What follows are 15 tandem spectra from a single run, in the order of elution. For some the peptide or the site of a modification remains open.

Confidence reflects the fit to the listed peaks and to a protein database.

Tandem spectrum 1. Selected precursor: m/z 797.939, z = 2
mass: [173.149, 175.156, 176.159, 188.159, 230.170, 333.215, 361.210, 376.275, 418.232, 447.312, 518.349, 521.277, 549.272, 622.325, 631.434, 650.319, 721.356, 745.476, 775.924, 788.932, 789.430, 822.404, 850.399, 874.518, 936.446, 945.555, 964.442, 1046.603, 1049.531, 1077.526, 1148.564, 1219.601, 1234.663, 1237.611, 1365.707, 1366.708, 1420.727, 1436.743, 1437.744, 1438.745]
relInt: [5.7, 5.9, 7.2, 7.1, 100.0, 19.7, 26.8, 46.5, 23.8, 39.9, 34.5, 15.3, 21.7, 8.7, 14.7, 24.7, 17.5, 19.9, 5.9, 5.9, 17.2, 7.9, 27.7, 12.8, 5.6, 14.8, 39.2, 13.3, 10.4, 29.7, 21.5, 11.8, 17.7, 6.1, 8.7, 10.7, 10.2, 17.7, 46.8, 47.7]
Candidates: {"(+229.16)-MGMTAENLAAK(+229.16)": 0.99}
Marked peaks:
376.275  y1 +K(+229.16)
447.312  y2 +A
518.349  y3 +A
631.434  y4 +L
745.476  y5 +N
874.518  y6 +E
945.555  y7 +A
1046.603  y8 +T
1234.663  y10 +GM
361.210  b1 +(+229.16)-M
418.232  b2 +G
549.272  b3 +M
650.319  b4 +T
721.356  b5 +A
850.399  b6 +E
964.442  b7 +N
1077.526  b8 +L
1148.564  b9 +A
1219.601  b10 +A
333.215  a1
521.277  a3
622.325  a4
822.404  a6
936.446  a7
1049.531  a8
788.932  precursor-H2O^2+
789.430  precursor-NH3^2+
230.170  tag ion

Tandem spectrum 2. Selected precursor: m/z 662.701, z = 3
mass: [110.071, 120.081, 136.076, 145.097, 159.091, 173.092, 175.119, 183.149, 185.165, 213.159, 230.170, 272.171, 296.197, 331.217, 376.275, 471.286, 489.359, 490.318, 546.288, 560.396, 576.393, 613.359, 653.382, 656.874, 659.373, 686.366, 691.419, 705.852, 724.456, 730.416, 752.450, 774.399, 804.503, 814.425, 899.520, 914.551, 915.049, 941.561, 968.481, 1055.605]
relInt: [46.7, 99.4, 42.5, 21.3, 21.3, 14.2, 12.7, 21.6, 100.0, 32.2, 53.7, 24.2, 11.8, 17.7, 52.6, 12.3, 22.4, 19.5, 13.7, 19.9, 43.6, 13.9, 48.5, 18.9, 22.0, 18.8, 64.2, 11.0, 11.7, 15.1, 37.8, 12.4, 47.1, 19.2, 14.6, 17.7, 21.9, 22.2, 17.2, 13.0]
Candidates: {"VITAFNDGLNHLDSLK(+229.16)": 0.99}
Marked peaks:
376.275  y1 +K(+229.16)
489.359  y2 +L
576.393  y3 +S
691.419  y4 +D
804.503  y5 +L
941.561  y6 +H
471.286  y6^2+
1055.605  y7 +N
613.359  y9^2+ +GL
213.159  b2 +VI
705.852  b13^2+
296.197  b3-H2O
185.165  a2
145.097  int(TA-CO)
173.092  int(TA)
110.071  imm H
120.081  imm F
230.170  tag ion

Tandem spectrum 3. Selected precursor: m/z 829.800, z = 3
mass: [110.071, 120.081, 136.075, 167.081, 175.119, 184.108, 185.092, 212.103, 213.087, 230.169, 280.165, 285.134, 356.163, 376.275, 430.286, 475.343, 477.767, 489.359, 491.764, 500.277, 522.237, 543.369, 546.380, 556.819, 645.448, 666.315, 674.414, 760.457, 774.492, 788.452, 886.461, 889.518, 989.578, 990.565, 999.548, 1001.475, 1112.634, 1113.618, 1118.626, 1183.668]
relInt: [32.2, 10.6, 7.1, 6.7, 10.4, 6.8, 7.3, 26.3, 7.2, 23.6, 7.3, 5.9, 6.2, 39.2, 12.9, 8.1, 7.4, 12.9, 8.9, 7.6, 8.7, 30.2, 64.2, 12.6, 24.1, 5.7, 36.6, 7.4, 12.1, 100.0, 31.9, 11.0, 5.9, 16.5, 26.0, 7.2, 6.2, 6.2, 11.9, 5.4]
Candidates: {"(+229.16)-TVLMNPNIASVQTN(+0.98)EVGLK(+229.16)": 0.99}
Marked peaks:
376.275  y1 +K(+229.16)
489.359  y2 +L
546.380  y3 +G
645.448  y4 +V
774.492  y5 +E
889.518  y6 +N(+0.98)
990.565  y7 +T
1118.626  y8 +Q
430.286  b2 +(+229.16)-TV
543.369  b3 +L
674.414  b4 +M
788.452  b5 +N
999.548  b7 +PN
1112.634  b8 +I
1183.668  b9 +A
760.457  a5
184.108  int(NP-CO)
212.103  int(NP)
230.169  tag ion

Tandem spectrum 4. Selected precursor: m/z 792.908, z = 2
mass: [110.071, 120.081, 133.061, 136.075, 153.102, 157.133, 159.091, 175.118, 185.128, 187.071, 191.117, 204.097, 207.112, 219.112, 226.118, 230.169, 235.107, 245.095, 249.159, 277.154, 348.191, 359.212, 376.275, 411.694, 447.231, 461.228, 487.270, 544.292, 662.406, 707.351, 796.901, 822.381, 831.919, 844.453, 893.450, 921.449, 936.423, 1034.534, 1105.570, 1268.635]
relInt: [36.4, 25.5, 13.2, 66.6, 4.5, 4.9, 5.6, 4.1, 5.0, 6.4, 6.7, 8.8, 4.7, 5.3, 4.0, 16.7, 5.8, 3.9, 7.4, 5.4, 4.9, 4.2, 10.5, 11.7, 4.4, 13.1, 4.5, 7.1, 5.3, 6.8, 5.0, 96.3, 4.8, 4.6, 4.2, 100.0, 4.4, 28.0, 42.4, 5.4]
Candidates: {"(+229.16)-EQGYDVIAYLAN": 0.99}
Marked peaks:
133.061  y1 +N
204.097  y2 +A
359.212  b1 +(+229.16)-E
487.270  b2 +Q
544.292  b3 +G
707.351  b4 +Y
822.381  b5 +D
921.449  b6 +V
1034.534  b7 +I
1105.570  b8 +A
1268.635  b9 +Y
187.071  y2-NH3
893.450  a6
157.133  int(IA-CO)
185.128  int(IA)
207.112  int(AY-CO)
235.107  int(AY)
249.159  int(YL-CO)
277.154  int(YL)
348.191  int(IAY)
136.075  imm Y
230.169  tag ion

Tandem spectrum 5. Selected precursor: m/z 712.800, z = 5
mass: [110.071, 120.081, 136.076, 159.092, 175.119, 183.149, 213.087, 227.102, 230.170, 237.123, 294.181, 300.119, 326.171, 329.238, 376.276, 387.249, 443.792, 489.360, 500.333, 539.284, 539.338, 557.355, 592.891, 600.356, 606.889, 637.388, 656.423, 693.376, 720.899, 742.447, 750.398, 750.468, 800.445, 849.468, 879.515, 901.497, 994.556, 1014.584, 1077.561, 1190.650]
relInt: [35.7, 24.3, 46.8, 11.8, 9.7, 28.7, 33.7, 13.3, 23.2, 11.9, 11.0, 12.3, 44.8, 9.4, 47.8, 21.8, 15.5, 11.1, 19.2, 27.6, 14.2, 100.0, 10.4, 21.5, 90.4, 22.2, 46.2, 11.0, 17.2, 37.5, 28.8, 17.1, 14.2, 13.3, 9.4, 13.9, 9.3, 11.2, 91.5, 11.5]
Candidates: {"(+229.16)-K(+229.16)ADIINVVN(+0.98)GPITYSPDILPMVGPHQGVR": 0.90}
Marked peaks:
175.119  y1 +R
693.376  y6
750.398  y7 +G
849.468  y8 +V
1077.561  y10 +PM
539.284  y10^2+
1190.650  y11 +L
387.249  b3^2+ +(+229.16)-K(+229.16)AD
443.792  b4^2+ +I
500.333  b5^2+ +I
557.355  b6^2+ +N
606.889  b7^2+ +V
656.423  b8^2+ +V
742.447  b10^2+ +N(+0.98)G
213.087  int(PD)
300.119  int(SPD)
326.171  int(PDI)
110.071  imm H
136.076  imm Y
230.170  tag ion

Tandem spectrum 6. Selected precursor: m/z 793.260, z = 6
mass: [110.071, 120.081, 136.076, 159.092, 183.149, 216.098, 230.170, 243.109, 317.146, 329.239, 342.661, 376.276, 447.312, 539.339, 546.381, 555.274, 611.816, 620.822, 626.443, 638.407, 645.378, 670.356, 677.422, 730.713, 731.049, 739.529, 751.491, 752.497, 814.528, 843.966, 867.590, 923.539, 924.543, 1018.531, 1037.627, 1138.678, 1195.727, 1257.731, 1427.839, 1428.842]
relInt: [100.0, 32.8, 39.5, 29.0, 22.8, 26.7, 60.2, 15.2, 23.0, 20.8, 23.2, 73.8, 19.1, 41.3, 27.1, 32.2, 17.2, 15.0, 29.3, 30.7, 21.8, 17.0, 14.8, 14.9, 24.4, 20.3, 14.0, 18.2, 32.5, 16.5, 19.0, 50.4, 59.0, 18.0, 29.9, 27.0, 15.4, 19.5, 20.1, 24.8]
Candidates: {"(+229.16)-AFITHGGANGLYEAIHHGIPM(+15.99)IGIPLFGEQHDNIAHMVAK(+229.16) at M+3": 0.35, "(+229.16)-AFITHGGAN(+0.98)GLYEAIHHGIPM(+15.99)IGIPLFGEQHDNIAHMVAK(+229.16) at M+2": 0.15}
The extra dalton could be deamidation or an isotope peak.
Marked peaks (first sequence):
376.276  y1 +K(+229.16)
447.312  y2 +A
546.381  y3 +V
677.422  y4 +M
1018.531  y16^2+
243.109  int(GAN)
110.071  imm H
120.081  imm F
136.076  imm Y
230.170  tag ion

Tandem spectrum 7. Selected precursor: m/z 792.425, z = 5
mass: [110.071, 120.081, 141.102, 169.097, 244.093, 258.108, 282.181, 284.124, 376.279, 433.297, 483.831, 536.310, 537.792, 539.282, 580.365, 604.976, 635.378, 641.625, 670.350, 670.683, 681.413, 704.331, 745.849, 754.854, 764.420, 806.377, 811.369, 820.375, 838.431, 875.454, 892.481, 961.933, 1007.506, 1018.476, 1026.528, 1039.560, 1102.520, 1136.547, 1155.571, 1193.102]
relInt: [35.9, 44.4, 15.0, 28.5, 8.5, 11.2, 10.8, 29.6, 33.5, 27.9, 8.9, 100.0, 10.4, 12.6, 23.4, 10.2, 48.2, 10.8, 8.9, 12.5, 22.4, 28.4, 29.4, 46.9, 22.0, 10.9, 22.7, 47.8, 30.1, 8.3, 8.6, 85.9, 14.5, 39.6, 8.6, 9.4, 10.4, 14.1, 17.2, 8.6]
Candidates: {"(+229.16)-VQDYLRRFESIPDM(+15.99)LELDHLTVSGDVTFGK(+229.16) at M+3": 0.55}
Marked peaks:
376.279  y1 +K(+229.16)
433.297  y2 +G
580.365  y3 +F
681.413  y4 +T
1039.560  y8
110.071  imm H
120.081  imm F

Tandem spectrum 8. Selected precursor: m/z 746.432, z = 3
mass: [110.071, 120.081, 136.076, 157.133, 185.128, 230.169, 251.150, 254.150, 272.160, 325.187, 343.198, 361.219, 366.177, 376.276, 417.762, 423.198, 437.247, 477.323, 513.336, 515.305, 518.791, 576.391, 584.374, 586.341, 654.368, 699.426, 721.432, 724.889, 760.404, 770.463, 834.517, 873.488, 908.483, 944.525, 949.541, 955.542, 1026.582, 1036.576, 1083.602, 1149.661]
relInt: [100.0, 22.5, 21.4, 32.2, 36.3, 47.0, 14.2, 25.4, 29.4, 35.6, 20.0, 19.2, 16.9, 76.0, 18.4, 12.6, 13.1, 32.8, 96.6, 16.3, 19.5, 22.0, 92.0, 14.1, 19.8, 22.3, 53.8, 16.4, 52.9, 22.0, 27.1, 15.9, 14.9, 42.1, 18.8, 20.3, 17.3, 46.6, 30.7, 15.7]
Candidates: {"(+229.16)-TAVDSGIALLTN(+0.98)FQVTK(+229.16)": 0.70, "(+229.16)-TAVDSGIALLTNFQ(+0.98)VTK(+229.16)": 0.15}
Positional isomers that this scan does not fully resolve.
Marked peaks (first sequence):
376.276  y1 +K(+229.16)
477.323  y2 +T
576.391  y3 +V
760.404  b6
873.488  b7 +I
944.525  b8 +A
120.081  imm F
230.169  tag ion

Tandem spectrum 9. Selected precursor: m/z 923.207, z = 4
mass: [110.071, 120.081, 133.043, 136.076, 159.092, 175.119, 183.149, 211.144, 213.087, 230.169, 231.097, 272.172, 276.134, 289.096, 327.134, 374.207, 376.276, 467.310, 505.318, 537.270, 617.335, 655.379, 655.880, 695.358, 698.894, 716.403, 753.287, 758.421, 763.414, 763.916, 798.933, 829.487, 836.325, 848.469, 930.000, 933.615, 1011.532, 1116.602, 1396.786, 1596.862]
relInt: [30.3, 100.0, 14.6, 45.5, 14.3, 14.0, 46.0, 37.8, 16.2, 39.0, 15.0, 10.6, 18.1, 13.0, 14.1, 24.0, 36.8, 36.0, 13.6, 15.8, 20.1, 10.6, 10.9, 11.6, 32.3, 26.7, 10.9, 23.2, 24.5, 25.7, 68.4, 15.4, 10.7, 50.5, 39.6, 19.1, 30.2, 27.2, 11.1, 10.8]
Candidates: {"TAC(+57.02)QEYTVTEFQPLYYVAESFNDAK(+229.16)EK(+229.16)": 0.90}
Marked peaks:
376.276  y1 +K(+229.16)
505.318  y2 +E
933.615  y4 +AK(+229.16)
467.310  y4^2+
655.379  y7^2+ +FND
1396.786  y8 +S
698.894  y8^2+
763.414  y9^2+ +E
1596.862  y10 +A
798.933  y10^2+
848.469  y11^2+ +V
930.000  y12^2+ +Y
1011.532  y13^2+ +Y
1116.602  y15^2+ +PL
753.287  b6
836.325  b7-H2O
183.149  int(PL-CO)
211.144  int(PL)
213.087  int(TE-H2O)
231.097  int(TE)
276.134  int(FQ)
289.096  int(C(+57.02)Q)
327.134  int(YY)
374.207  int(PLY)
537.270  int(PLYY)
120.081  imm F
133.043  imm C(cam)
136.076  imm Y
230.169  tag ion
655.880  y7^2+ 13C
763.916  y9^2+ 13C

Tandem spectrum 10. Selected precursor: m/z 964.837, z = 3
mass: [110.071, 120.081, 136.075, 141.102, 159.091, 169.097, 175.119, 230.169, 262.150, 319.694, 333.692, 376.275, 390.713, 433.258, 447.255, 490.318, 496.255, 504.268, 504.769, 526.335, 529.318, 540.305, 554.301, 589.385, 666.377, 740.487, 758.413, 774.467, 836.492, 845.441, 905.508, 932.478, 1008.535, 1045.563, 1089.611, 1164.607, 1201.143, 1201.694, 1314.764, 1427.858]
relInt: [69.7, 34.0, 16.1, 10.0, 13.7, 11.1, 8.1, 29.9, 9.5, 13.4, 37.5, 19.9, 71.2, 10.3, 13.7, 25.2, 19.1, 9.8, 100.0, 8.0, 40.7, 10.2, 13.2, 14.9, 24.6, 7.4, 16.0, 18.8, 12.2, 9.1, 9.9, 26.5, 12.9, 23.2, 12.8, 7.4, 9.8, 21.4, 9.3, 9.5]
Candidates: {"FNYEDK(+229.16)EFLSLLQMMGQVNK(+229.16)": 0.90}
Marked peaks:
376.275  y1 +K(+229.16)
490.318  y2 +N
589.385  y3 +V
774.467  y5 +GQ
905.508  y6 +M
1164.607  y8 +QM
120.081  imm F
136.075  imm Y
230.169  tag ion

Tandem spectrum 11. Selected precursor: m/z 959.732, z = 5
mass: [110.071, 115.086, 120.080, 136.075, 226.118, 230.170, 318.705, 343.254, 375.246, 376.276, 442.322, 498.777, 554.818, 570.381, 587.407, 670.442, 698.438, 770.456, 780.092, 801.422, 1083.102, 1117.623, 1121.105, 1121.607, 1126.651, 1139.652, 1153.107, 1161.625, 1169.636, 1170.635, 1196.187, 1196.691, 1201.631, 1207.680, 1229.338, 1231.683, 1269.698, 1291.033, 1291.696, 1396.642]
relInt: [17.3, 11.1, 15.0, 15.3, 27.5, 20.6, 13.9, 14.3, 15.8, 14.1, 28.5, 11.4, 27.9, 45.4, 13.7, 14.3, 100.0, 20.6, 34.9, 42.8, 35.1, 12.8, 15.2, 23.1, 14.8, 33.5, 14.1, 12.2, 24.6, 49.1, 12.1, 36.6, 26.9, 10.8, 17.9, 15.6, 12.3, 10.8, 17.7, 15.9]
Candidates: {"(+229.16)-LVQQPQNASTFINRPALGILPPENFVDK(+229.16)LQESLM(+15.99)SVAPR at M+2": 0.55}
Marked peaks:
1153.107  y18^2+
1201.631  y19^2+ +P
801.422  y19^3+
343.254  b1 +(+229.16)-L
442.322  b2 +V
570.381  b3 +Q
698.438  b4 +Q
1083.102  b18^2+
1139.652  b19^2+ +I
1196.187  b20^2+ +L
1121.105  y18-CH4SO^2+
1169.636  y19-CH4SO^2+
670.442  a4
226.118  int(QP)
120.080  imm F
230.170  tag ion
1121.607  y18-CH4SO^2+ 13C
1196.691  b20^2+ 13C

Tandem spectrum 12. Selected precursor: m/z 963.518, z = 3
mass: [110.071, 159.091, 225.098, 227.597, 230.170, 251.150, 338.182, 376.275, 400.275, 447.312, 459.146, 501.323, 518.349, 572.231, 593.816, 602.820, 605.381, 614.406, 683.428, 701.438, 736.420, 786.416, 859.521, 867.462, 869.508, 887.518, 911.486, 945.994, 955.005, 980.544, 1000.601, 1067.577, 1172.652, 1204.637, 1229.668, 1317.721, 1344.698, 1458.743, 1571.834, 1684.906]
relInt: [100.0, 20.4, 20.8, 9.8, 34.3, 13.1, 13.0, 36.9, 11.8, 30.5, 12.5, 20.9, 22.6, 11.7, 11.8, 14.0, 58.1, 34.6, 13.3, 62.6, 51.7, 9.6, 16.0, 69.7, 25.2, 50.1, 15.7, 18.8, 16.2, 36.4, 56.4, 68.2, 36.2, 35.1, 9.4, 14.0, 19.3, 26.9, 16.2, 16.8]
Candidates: {"(+229.16)-GLTLSWIGDGN(+0.98)NILHSIMMSAAK(+229.16)": 0.95}
Marked peaks:
376.275  y1 +K(+229.16)
447.312  y2 +A
518.349  y3 +A
605.381  y4 +S
736.420  y5 +M
867.462  y6 +M
980.544  y7 +I
1067.577  y8 +S
1204.637  y9 +H
602.820  y9^2+
1317.721  y10 +L
400.275  b2 +(+229.16)-GL
501.323  b3 +T
614.406  b4 +L
701.438  b5 +S
887.518  b6 +W
1000.601  b7 +I
1172.652  b9 +GD
1229.668  b10 +G
1344.698  b11 +N(+0.98)
1458.743  b12 +N
1571.834  b13 +I
1684.906  b14 +L
911.486  b15^2+ +H
955.005  b16^2+ +S
593.816  y9-H2O^2+
683.428  b5-H2O
869.508  b6-H2O
945.994  b16-H2O^2+
859.521  a6
225.098  int(HS)
251.150  int(LH)
338.182  int(LHS)
110.071  imm H
159.091  imm W
230.170  tag ion

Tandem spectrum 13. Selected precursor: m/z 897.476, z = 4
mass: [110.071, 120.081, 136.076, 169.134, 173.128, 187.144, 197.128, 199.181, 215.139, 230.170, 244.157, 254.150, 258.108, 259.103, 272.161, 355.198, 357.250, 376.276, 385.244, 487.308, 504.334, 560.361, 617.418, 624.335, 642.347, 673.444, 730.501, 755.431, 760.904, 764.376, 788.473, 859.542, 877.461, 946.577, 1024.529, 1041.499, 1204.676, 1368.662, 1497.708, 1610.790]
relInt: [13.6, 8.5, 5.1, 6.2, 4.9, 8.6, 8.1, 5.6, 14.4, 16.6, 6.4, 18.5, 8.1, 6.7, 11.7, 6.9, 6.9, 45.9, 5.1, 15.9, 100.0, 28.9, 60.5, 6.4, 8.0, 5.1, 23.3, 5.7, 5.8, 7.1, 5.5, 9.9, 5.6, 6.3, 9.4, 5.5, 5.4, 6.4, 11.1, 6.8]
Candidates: {"LTGLTSSIPDMILGHLFSQEELSGNSELIQK(+229.16)": 0.90}
Marked peaks:
376.276  y1 +K(+229.16)
504.334  y2 +Q
617.418  y3 +I
730.501  y4 +L
859.542  y5 +E
946.577  y6 +S
1204.676  y9 +SGN
215.139  b2 +LT
272.161  b3 +G
385.244  b4 +L
487.308  y2-NH3
244.157  y2-NH3^2+
197.128  b2-H2O
254.150  b3-H2O
642.347  b7-H2O
755.431  b8-H2O
187.144  a2
357.250  a4
258.108  int(QE)
259.103  int(SGN)
110.071  imm H
120.081  imm F
230.170  tag ion

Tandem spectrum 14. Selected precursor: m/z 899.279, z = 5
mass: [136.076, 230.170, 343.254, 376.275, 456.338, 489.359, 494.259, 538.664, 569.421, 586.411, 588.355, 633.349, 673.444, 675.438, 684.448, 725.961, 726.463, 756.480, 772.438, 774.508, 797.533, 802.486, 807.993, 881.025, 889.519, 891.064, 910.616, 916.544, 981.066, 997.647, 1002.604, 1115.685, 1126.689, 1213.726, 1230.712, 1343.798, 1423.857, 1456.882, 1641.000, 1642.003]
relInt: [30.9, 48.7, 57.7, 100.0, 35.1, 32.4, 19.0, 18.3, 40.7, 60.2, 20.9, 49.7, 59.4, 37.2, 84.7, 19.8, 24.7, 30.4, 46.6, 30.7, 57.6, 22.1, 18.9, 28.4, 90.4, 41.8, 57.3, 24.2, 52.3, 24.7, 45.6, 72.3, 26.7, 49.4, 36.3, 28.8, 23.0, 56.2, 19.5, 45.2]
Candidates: {"(+229.16)-LVLNK(+229.16)NPVNYFAEVEQMAFDPSNM(+15.99)PPGIEPSPDK(+229.16) at M+1": 0.45, "(+229.16)-LVLNK(+229.16)NPVNYFAEVEQM(+15.99)AFDPSNMPPGIEPSPDK(+229.16) at M+1": 0.35}
Positional isomers that this scan does not fully resolve.
Marked peaks (first sequence):
376.275  y1 +K(+229.16)
588.355  y3 +PD
772.438  y5 +PS
633.349  y10^2+
343.254  b1 +(+229.16)-L
725.961  b9^2+
881.025  b11^2+ +YF
916.544  b12^2+ +A
981.066  b13^2+ +E
494.259  int(PPGIE)
136.076  imm Y
230.170  tag ion
726.463  b9^2+ 13C

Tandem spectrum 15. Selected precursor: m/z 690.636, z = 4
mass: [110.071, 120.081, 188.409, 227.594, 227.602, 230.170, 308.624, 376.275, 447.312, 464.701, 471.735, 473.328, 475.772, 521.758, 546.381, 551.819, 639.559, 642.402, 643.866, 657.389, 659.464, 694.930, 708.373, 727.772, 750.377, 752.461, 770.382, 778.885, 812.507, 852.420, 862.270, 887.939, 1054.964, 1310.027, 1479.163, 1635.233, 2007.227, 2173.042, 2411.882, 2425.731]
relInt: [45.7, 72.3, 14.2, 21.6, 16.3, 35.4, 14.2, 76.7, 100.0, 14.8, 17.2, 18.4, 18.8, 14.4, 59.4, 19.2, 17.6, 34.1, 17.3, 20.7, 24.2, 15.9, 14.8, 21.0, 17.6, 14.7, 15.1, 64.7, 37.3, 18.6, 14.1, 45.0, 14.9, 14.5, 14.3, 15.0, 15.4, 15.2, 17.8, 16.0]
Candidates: {"HRLDAGSFGTMGVGLGFAIAAALVAK(+229.16)": 0.90}
Marked peaks:
376.275  y1 +K(+229.16)
447.312  y2 +A
546.381  y3 +V
659.464  y4 +L
521.758  b10^2+
750.377  b15^2+
778.885  b16^2+ +G
852.420  b17^2+ +F
887.939  b18^2+ +A
110.071  imm H
120.081  imm F
230.170  tag ion

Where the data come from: Derived from Mus musculus. Conditions of this sample: strain: C57BL/6N; sex: male and female mixed in TMT set. Proteolysis: trypsin. Measured on Orbitrap Exploris 240 (HCD).